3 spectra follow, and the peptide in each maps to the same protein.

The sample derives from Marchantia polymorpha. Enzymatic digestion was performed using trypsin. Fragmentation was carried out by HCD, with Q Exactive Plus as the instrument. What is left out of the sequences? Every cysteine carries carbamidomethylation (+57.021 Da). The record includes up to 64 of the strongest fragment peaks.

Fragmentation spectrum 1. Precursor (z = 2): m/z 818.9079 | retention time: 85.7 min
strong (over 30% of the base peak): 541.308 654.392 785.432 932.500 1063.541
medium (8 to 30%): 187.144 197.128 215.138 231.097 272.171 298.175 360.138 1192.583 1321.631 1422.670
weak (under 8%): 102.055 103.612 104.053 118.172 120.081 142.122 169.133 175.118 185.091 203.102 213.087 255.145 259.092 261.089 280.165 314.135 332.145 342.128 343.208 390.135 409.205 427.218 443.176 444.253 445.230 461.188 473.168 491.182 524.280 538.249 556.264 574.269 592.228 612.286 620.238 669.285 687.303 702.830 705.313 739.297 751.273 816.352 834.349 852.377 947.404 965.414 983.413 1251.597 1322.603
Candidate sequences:
- LTTEEMFMLPTAPR 99%
Identified fragments: Imm-E 102.055, Imm-M 104.053, Imm-F 120.081, y1 175.118, int(TT-H2O) 185.091, a2 187.144, b2-H2O 197.128, int(TT) 203.102, int(TE-H2O) 213.087, b2 215.138, int(TE) 231.097, y2-NH3 255.145, int(EE) 259.092, int(EM) 261.089, y2 272.171, b3-H2O 298.175, int(TTE-H2O) 314.135, int(TTE) 332.145, int(TEE-H2O) 342.128, y3 343.208, int(TEE) 360.138, int(EEM) 390.135, b4-H2O 427.218, y4 444.253, b4 445.230, int(TTEE) 461.188, int(TEEM) 491.182, y5-NH3 524.280, y5 541.308, b5-H2O 556.264, b5 574.269, y6 654.392, b6-H2O 687.303, y12-H2O++ 702.830, b6 705.313, y7 785.432, b7 852.377, y8 932.500, b8-H2O 965.414, b8 983.413, y9 1063.541, y10 1192.583, y11 1321.631, y12 1422.670

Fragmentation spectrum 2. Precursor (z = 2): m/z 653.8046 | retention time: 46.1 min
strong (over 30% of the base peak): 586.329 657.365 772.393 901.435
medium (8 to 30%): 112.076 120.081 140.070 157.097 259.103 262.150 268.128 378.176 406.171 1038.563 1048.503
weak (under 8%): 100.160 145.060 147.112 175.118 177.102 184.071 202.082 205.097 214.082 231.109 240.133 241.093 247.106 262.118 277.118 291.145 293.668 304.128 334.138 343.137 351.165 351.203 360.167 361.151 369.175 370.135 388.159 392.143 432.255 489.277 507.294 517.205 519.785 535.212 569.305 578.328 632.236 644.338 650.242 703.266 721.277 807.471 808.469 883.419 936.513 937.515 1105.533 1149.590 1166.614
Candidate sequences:
- SGGGFEDAPGGISR 99%
Identified fragments: Imm-F 120.081, b2 145.060, y1 175.118, int(GF-CO) 177.102, b3-H2O 184.071, b3 202.082, int(GF) 205.097, a4 231.109, b4-H2O 241.093, b4 259.103, int(GGF) 262.118, y2 262.150, int(FE) 277.118, int(GFE) 334.138, a5 378.176, b5-H2O 388.159, int(FED) 392.143, b5 406.171, y4 432.255, y5 489.277, b6-H2O 517.205, b6 535.212, y6-NH3 569.305, y6 586.329, b7 650.242, y7 657.365, b8-H2O 703.266, b8 721.277, y8 772.393, y9-H2O 883.419, y9 901.435, y10 1048.503, y11 1105.533

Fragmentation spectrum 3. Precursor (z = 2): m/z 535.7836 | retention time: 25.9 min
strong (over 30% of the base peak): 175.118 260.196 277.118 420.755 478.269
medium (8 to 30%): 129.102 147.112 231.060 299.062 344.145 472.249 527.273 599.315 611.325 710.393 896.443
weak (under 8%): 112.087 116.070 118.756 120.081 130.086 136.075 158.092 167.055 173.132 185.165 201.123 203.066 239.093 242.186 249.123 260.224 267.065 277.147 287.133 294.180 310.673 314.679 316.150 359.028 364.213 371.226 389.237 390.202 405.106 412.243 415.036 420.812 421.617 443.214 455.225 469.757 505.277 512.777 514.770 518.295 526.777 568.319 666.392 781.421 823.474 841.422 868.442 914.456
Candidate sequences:
- DDLVRPAER 99%
Identified fragments: Imm-R-NH3 112.087, y1-NH3 158.092, y1 175.118, a2 203.066, b2 231.060, y2-NH3 287.133, y5++ 314.679, a3 316.150, b3 344.145, y6++ 364.213, y7-NH3++ 412.243, y7++ 420.755, b4 443.214, y4-NH3 455.225, y8-NH3++ 469.757, y4 472.249, y8++ 478.269, prec-H2O++ 526.777, prec-NH3++ 527.273, b5 599.315, y5-NH3 611.325, y6-NH3 710.393, y7-NH3 823.474, b8 896.443

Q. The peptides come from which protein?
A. Uncharacterized protein (AXG93_517s1380, A0A176VJN6).

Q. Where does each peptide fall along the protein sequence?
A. LTTEEMFMLPTAPR (78-91), SGGGFEDAPGGISR (253-266), DDLVRPAER (319-327).

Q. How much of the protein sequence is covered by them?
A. The peptides cover 37 of the 508 residues, i.e. 7%.